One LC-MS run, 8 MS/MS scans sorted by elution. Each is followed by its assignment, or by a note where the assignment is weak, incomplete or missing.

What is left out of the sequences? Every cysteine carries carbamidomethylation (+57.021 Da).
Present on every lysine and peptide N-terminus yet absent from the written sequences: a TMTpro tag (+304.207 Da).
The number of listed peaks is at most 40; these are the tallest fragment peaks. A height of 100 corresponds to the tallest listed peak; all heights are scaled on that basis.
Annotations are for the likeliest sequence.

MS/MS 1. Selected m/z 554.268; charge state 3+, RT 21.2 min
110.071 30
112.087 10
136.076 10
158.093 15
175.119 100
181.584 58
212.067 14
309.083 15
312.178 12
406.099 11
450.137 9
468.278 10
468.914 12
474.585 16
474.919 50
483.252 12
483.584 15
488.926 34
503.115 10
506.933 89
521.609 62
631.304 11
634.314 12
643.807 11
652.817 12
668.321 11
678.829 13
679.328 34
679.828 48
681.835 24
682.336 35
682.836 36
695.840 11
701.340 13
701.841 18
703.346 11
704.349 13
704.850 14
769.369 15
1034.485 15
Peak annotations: 175.119 is y1+ +R, 312.178 is y2+ +H, 668.321 is y5+ +NNQ, 769.369 is y6+ +T, 468.278 is b1+ +Y, 158.093 is y1-NH3+, 521.609 is prec-H3PO4+++, 110.071 is imm H, 112.087 is imm R-NH3, 136.076 is imm Y
Leading candidate: YTS[Phospho]RTNNQHR (55%); YT[Phospho]SRTNNQHR (40%)
The doubt is over which residue is modified.

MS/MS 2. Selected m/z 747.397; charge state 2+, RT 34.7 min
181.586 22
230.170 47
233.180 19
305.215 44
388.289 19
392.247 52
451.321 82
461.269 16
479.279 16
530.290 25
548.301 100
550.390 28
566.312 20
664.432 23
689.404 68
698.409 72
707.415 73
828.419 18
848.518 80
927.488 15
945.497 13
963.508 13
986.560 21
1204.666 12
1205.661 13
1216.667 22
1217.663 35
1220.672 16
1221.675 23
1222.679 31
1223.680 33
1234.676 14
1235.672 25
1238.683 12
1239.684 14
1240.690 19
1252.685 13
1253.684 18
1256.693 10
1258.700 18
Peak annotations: 451.321 is y1+ +K, 550.390 is y2+ +V, 664.432 is y3+ +N, 848.518 is y5+ +PS, 392.247 is b1+ +S, 479.279 is b2+ +S, 461.269 is b2-H2O+, 548.301 is b3-H3PO4+, 945.497 is b7-H3PO4+, 698.409 is prec-H3PO4++, 305.215 is whole tag
Leading candidate: SSS[Phospho]PSNVK (90%); SSSPS[Phospho]NVK (5%)
The doubt is over which residue is modified.
Molecular formula: C48[13C]14H107N12[15N]4O23P

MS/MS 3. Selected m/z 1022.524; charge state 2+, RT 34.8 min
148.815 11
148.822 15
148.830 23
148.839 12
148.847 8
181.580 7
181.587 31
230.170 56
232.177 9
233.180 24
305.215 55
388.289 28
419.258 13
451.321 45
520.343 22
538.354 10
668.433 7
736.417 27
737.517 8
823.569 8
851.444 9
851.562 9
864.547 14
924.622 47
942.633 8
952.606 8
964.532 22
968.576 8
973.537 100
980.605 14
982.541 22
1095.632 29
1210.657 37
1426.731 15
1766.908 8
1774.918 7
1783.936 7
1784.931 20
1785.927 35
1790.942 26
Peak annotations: 451.321 is y1+ +K, 419.258 is b1+ +N, 851.562 is b2+ +K, 980.605 is b3+ +E, 1095.632 is b4+ +D, 1210.657 is b5+ +D, 1426.731 is b7+ +TD, 520.343 is y2-H3PO4+, 736.417 is y4-H3PO4+, 851.444 is y5-H3PO4+, 823.569 is a2+, 952.606 is a3+, 973.537 is prec-H3PO4++, 305.215 is whole tag
Leading candidate: NKEDDTDS[Phospho]K (95%); NKEDDT[Phospho]DSK (5%)
The doubt is over which residue is modified.
Molecular formula: C64[13C]21H142N15[15N]6O33P

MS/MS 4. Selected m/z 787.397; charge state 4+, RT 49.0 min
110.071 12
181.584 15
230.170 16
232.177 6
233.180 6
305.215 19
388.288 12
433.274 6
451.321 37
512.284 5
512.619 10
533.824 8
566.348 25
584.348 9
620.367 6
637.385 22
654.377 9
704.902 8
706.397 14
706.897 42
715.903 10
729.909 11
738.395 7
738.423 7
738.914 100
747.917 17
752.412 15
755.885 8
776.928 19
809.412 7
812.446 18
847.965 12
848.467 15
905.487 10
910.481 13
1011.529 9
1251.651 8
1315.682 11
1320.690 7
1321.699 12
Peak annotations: 451.321 is y1+ +K, 566.348 is y2+ +D, 637.385 is y3+ +A, 752.412 is y4+ +D, 910.481 is y6+ +GT, 1011.529 is y7+ +T, 533.824 is b4++, 584.348 is b5++ +T, 654.377 is b7-H3PO4++, 704.902 is b8-H3PO4++, 776.928 is b10-H3PO4++, 812.446 is b11-H3PO4++, 847.965 is b12-H3PO4++, 305.215 is whole tag, 848.467 is b12-H3PO4++ iso1
Leading candidate: KEEATAS[Phospho]TSGAANQTTGTDADK (90%); KEEAT[Phospho]ASTSGAANQTTGTDADK (5%)
The doubt is over which residue is modified.
Molecular formula: C108[13C]21H216N29[15N]6O52P

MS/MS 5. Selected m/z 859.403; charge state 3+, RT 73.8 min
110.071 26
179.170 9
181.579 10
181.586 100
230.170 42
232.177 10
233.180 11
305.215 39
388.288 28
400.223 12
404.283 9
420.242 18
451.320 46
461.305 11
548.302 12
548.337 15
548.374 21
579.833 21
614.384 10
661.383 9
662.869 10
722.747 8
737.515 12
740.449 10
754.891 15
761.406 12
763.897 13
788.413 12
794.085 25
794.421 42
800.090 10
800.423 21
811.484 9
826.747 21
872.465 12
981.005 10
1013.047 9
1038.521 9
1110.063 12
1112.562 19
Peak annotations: 451.320 is y1+ +K, 614.384 is y2+ +Y, 872.465 is y4+ +EE, 420.242 is b1+ +D, 548.302 is b3+ +GA, 661.383 is b4+ +I, 579.833 is b8++, 662.869 is b10-H3PO4++, 826.747 is prec-H3PO4+++, 305.215 is whole tag
Leading candidate: DGAIINNRPS[Phospho]S[Phospho]DEEYK (98%)
Molecular formula: C91[13C]14H170N24[15N]4O42P2

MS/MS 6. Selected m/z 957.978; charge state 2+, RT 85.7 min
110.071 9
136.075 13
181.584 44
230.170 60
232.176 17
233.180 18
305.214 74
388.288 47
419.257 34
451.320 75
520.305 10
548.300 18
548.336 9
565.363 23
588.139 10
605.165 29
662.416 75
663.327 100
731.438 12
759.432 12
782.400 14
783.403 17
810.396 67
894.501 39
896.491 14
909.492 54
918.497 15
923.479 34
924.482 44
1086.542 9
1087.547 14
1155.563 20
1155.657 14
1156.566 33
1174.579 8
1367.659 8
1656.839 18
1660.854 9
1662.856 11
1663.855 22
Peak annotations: 451.320 is y1+ +K, 565.363 is y2+ +N, 662.416 is y3+ +P, 1367.659 is y8+, 419.257 is b1+ +N, 548.300 is b2+ +E, 663.327 is b3+ +D, 810.396 is b4+ +F, 923.479 is b5+ +I, 1086.542 is b6+ +Y, 548.336 is y2-NH3+, 731.438 is y4-H3PO4+, 894.501 is y5-H3PO4+, 1087.547 is y6-H2O+, 1155.563 is b7-H3PO4+, 520.305 is a2+, 782.400 is a4+, 136.075 is imm Y, 305.214 is whole tag
Leading candidate: NEDFIYS[Phospho]PNK (99%)
Molecular formula: C71[13C]14H130N15[15N]4O28P

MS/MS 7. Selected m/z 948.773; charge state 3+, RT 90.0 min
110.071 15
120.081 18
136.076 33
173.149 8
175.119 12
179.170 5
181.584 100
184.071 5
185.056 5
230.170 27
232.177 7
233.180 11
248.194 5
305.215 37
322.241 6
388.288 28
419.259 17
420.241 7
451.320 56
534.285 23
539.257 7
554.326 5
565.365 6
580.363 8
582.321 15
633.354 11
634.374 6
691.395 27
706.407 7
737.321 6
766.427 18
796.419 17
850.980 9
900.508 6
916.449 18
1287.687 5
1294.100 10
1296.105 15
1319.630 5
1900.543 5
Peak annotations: 175.119 is y1+ +R, 539.257 is y4+ +NYS, 419.259 is b1+ +N, 534.285 is b2+ +D, 633.354 is b3+ +V, 796.419 is b4+ +Y, 1319.630 is b8+, 737.321 is y6-H3PO4+, 691.395 is int EKE, 120.081 is imm F, 136.076 is imm Y, 305.215 is whole tag
Leading candidate: NDVYFFNDEKEES[Phospho]NYSR (95%)
Molecular formula: C110[13C]14H181N26[15N]4O44P

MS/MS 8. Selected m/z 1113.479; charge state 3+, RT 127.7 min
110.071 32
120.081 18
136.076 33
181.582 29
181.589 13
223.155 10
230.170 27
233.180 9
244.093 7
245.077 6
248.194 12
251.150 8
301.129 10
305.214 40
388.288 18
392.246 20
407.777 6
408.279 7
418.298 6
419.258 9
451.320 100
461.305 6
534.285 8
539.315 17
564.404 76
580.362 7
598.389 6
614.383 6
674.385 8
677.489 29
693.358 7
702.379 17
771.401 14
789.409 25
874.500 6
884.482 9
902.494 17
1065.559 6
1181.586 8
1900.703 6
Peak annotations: 451.320 is y1+ +K, 564.404 is y2+ +L, 677.489 is y3+ +I, 407.777 is y4++ +H, 392.246 is b1+ +S, 539.315 is b2+ +F, 702.379 is b3+ +Y, 789.409 is b4+ +S, 902.494 is b5+ +I, 1065.559 is b6+ +Y, 771.401 is b4-H2O+, 884.482 is b5-H2O+, 674.385 is a3+, 874.500 is a5+, 223.155 is int HI-CO, 245.077 is int DE, 251.150 is int HI, 301.129 is int YH, 110.071 is imm H, 120.081 is imm F, 136.076 is imm Y, 305.214 is whole tag
Leading candidate: SFYSIYDDT[Phospho]DEDEDS[Phospho]DYHILK (45%); SFYSIYDDTDEDEDS[Phospho]DY[Phospho]HILK (30%); SFYSIYDDT[Phospho]DEDEDSDY[Phospho]HILK (20%)
The doubt is over which residue is modified.

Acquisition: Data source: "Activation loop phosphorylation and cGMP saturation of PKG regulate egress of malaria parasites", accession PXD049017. The specimen is from Plasmodium falciparum 3D7. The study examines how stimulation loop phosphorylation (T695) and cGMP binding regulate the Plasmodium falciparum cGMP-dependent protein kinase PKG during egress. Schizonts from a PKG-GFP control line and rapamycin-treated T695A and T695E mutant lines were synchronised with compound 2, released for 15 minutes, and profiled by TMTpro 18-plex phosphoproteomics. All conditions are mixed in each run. Cleaved with trypsin. Instrument: Orbitrap Eclipse, HCD.